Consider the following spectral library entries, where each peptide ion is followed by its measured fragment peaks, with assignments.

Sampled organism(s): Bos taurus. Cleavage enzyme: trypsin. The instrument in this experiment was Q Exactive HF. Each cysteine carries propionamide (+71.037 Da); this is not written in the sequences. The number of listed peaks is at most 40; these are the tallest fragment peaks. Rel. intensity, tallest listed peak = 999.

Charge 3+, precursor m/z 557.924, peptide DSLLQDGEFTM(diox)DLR
120.081 999 immonium F
175.071 118 a2
175.119 243 y1
187.072 184 GE internal
212.968 415
242.150 120 LQ internal
277.490 117
288.203 718 y2
298.139 489 b3-H2O
303.558 123
316.151 354 b3
357.175 166 LQD internal
403.229 191 y3
491.719 124 y8-H2O^2
514.366 108
566.259 280 y4
667.306 737 y5
814.379 585 y6
1092.632 128
Estimated confidence: 0.90